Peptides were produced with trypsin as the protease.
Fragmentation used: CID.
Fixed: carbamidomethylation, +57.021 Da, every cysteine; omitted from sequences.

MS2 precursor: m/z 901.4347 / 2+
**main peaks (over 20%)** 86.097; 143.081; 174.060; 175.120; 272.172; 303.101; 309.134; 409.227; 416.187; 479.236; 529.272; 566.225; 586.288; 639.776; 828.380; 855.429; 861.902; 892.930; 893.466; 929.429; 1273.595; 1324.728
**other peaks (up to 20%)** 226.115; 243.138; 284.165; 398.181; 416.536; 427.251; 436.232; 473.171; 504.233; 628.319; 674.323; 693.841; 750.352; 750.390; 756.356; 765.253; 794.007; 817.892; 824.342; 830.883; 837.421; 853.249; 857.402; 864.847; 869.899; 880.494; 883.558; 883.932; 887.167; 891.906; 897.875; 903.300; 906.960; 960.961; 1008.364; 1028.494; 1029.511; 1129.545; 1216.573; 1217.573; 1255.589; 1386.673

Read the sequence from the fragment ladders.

Precursor neutral mass is 1800.855 Da (m/z 901.4347, charge state 2+).

Take water plus a proton (19.018) as the start and read the y series from the C-terminus:
y1 175.120: +156.102 = R
y2 272.172: +97.052 = P
y3 409.227: +137.055 = H
y? 828.380: +419.153 = a gap of unknown composition
y? 929.429: +101.049 = T
y? 1028.494: +99.065 = V
y? 1129.545: +101.051 = T
y? 1216.573: +87.028 = S
y? 1273.595: +57.022 = G
y? 1386.673: +113.078 = L/I
Remaining mass between the last y ion and MH+: 415.19 = a gap of unknown composition

The b ladder begins at 1.007 (a proton) and is read from the N-terminus:
b1 174.060: +173.053 = M with the terminal +42.01
b2 303.101: +129.041 = E
b3 416.187: +113.086 = L/I
b4 529.272: +113.085 = L/I
b5 586.288: +57.016 = G

From these steps alone: [Acetyl]-MELLGSTVT[419.153]HPR. L = Leu or Ile.

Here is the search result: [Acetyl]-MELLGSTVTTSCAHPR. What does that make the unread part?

Gap 419.153 -> TSC[Carbamidomethyl]A (419.147)
Total: 1800.850 Da calculated, 1800.855 Da from the precursor.

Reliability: firm
Ion assignments: 175.120 = y1 | 272.172 = y2 | 409.227 = y3 | 828.380 = y7 | 929.429 = y8 | 1028.494 = y9 | 1129.545 = y10 | 1216.573 = y11 | 1273.595 = y12 | 1386.673 = y13 | 693.841 = y13++ | 750.390 = y14++ | 174.060 = b1 | 303.101 = b2 | 416.187 = b3 | 529.272 = b4 | 586.288 = b5 | 1255.589 = y12-H2O | 398.181 = b3-H2O | 756.356 = b7-H2O | 855.429 = b8-H2O | 892.930 = p-NH3++ | 86.097 = immonium L/I | 1217.573 = y11 isotope